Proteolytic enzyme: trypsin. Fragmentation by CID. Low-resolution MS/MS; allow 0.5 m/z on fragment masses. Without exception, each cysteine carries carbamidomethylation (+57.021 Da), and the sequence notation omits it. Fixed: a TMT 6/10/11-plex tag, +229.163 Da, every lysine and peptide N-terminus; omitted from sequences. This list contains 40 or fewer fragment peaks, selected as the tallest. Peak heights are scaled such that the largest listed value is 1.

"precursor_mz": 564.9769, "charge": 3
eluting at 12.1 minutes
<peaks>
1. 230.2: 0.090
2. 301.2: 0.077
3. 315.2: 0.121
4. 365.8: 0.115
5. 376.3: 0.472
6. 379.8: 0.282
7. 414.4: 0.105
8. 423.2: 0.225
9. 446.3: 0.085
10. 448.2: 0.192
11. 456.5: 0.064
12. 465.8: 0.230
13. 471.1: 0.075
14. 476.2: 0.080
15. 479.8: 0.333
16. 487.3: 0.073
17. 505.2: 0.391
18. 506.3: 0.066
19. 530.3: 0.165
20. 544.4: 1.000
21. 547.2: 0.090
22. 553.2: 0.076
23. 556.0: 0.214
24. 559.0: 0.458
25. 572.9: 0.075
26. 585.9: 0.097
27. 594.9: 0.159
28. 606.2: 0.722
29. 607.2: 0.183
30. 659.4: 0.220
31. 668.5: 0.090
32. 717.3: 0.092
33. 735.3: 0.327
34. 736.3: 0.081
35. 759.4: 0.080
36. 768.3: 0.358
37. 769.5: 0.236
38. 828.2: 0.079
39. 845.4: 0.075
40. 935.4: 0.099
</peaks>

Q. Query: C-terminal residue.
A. Lysine (K)

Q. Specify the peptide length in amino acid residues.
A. 11 residues in total.

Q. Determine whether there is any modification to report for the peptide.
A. No, nothing to report.

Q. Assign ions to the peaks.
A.
376.3: y1 +K
505.2: y2 +E
606.2: y3 +T
735.3: y4 +E
935.4: y6 +SL
315.2: b4++
379.8: b5++ +E
845.4: b6 +S
423.2: b6++
479.8: b7++ +L
544.4: b8++ +E
594.9: b9++ +T
659.4: b10++ +E
487.3: y2-H2O
717.3: y4-H2O
828.2: b6-NH3
585.9: b9-H2O++
559.0: prec-H2O+++
506.3: y2 isotope
607.2: y3 isotope
736.3: y4 isotope

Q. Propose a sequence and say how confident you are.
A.
1) RGGEESLETEK | secure, 99%

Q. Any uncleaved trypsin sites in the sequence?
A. 1 skipped, after R1.

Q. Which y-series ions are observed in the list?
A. y1, y2, y3, y4 and y6.

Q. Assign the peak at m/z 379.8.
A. Assignment for m/z 379.8: b5++, i.e. the first 5 residues (RGGEE), charge 2+.

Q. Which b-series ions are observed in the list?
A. b4, b5, b6, b7, b8, b9 and b10.